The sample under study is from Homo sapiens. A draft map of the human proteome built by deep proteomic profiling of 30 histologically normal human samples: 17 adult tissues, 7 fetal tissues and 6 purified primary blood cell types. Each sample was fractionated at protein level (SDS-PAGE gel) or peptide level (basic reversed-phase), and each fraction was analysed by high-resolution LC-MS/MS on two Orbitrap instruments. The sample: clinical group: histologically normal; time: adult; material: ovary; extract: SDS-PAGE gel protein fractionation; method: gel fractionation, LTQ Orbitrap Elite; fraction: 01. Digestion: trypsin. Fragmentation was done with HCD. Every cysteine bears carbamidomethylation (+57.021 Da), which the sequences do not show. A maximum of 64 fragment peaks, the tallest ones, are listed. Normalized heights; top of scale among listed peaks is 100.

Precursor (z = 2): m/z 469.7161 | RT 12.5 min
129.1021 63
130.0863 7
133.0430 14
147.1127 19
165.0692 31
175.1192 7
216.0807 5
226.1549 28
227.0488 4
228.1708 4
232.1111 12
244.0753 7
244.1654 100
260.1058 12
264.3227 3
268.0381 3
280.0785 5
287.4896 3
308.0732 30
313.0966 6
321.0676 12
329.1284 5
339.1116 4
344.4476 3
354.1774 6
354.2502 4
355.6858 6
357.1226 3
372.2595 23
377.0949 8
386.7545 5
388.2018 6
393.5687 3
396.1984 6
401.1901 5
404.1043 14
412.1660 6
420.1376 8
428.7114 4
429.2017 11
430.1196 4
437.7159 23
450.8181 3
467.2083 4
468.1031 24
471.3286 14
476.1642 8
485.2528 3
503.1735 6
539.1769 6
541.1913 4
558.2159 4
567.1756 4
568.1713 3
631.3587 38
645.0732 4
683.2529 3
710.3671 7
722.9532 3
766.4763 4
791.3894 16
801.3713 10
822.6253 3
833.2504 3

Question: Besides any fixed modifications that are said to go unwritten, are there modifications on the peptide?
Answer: Yes. On the peptide: oxidation on M1.

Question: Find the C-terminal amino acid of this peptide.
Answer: Lysine, i.e. K.

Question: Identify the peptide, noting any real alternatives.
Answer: M[+15.9949]CCVKPK
How sure: secure

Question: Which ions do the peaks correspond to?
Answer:
- y1-H2O, 129.1021
- y1-NH3, 130.0863
- imm. C(cam), 133.0430
- y1, 147.1127
- y2-H2O, 226.1549
- int VK, 228.1708
- int CV-CO, 232.1111
- b2-CH4SO, 244.0753
- y2, 244.1654
- int CV, 260.1058
- a2, 280.0785
- b2, 308.0732
- int CC, 321.0676
- y3-H2O, 354.2502
- y3, 372.2595
- int CVK, 388.2018
- y6++, 396.1984
- b3-CH4SO, 404.1043
- int CCV, 420.1376
- precursor-CH4SO++, 437.7159
- b3, 468.1031
- y4, 471.3286
- int CVKP, 485.2528
- b4-CH4SO, 503.1735
- a4, 539.1769
- b4, 567.1756
- y5, 631.3587
- y6, 791.3894

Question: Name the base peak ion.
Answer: You are looking at y2 at m/z 244.1654, which corresponds to the last 2 residues (PK), charge 1+.

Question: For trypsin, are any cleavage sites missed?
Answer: None.

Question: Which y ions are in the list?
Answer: y1, y2, y3, y4, y5 and y6.

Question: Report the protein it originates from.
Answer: Beta-defensin 123 (DEFB123, Q8N688), residues 51 to 57.